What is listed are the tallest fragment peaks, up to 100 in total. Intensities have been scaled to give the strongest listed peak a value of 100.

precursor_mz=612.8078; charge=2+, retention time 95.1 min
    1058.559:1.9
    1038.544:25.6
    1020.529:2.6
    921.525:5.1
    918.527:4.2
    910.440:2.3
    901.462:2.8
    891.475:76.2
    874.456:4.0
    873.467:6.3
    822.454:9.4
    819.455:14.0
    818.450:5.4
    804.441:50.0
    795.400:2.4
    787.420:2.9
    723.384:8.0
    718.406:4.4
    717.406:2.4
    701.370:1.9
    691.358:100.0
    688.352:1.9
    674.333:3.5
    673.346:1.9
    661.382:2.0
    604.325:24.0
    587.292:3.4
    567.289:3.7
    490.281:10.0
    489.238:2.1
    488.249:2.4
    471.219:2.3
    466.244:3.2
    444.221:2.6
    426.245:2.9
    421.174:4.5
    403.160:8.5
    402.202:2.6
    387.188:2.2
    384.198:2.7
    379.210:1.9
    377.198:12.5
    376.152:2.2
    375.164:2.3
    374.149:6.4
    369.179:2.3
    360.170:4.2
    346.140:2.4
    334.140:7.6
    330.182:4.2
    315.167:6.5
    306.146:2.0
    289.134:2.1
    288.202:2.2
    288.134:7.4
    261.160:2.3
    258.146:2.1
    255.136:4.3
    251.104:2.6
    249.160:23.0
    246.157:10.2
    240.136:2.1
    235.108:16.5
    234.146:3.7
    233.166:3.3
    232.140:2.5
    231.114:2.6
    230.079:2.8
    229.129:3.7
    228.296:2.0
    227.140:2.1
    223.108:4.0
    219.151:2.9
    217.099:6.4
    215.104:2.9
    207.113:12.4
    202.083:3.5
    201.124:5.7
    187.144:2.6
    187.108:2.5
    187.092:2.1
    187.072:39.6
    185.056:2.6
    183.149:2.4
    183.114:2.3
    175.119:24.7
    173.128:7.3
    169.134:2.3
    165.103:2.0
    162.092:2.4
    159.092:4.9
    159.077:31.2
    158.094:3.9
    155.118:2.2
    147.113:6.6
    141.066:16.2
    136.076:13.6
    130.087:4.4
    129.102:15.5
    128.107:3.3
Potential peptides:
* GEFSLSNLMAR	confident, 99%
Molecular formula: C52H85N15O17S | Backbone bonds with an ion: 9 of 10 | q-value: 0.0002 | Species: Bombyx mori
Fragment ions: y6 at 691.36 | y8 at 891.48 | y7 at 804.44 | b2 at 187.07 | a2 at 159.08 | y9 at 1038.54 | y1 at 175.12 | y5 at 604.33 | int(FS) at 235.11 | y3 at 377.20 | int(FS-28) at 207.11 | y2 at 246.16 | y4 at 490.28 | b4-18 at 403.16 | b3 at 334.14 | int(SL-28) at 173.13 | int(LSN) at 315.17 | int(FS-18) at 217.10 | y8-18 at 873.47 | int(SL) at 201.12 | b4 at 421.17 | y3-17 at 360.17 | y8-17 at 874.46 | y1-17 at 158.09 | y2-17 at 229.13 | y6-17 at 674.33 | int(SN) at 202.08 | y7-17 at 787.42 | y9-18 at 1020.53 | int(SLSN) at 402.20 | int(SL-18) at 183.11 | a3 at 306.15 | y6-18 at 673.35

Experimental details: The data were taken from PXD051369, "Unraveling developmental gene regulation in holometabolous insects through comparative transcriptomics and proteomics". The material is from Bombyx mori. Sample details: material: whole animal; time: pupa, day 3 post-pupation; stage: pupa. Digestion enzyme: trypsin. MS2 spectra: HCD, acquired on Orbitrap Exploris 480.